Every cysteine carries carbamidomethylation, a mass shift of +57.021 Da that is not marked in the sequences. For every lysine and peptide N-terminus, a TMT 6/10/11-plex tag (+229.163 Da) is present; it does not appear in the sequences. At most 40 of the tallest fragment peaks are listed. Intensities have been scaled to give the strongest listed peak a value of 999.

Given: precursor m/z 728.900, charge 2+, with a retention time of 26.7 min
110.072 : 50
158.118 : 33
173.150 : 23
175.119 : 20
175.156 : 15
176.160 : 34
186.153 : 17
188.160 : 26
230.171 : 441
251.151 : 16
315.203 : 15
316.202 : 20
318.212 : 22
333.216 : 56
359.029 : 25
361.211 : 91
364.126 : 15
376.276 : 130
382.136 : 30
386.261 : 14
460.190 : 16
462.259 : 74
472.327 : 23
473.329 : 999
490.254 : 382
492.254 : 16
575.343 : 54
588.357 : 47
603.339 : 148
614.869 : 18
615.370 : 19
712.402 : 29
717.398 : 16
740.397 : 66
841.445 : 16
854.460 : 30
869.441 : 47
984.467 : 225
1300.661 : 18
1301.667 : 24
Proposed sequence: MEIHEDPK 0.99
Mods: only the fixed ones; Molecular formula: C58[13C]8H107N13[15N]2O19S; Calculated mass: 1455.7797 Da; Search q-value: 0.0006; Source protein: Myosin-binding protein C, fast-type (Mybpc2, Q5XKE0); Precursor neutral mass: 1455.785 Da; Order not shown by the fragments: none
Annotated peaks: 110.072 -> immonium H | 230.171 -> intact tag | 251.151 -> internal IH | 333.216 -> a1 | 361.211 -> b1 | 364.126 -> internal HED-H2O | 376.276 -> y1 | 382.136 -> internal HED | 462.259 -> a2 | 473.329 -> y2 | 490.254 -> b2 | 575.343 -> a3 | 588.357 -> y3 | 603.339 -> b3 | 712.402 -> a4 | 717.398 -> y4 | 740.397 -> b4 | 841.445 -> a5 | 854.460 -> y5 | 869.441 -> b5 | 984.467 -> b6

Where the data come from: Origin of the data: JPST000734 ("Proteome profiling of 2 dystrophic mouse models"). The sample under study is from Mus musculus. Conditions of this sample: strain: C57BL/6 background; material: tibialis anterior muscle; health: mixed: healthy and Duchenne muscular dystrophy models; time: 16 weeks of age; multiplexed genotypes: wild type, mdx, mdx52 (3 mice each); fraction: IEF fraction 52. The protease used was trypsin. Acquired on Q Exactive with HCD.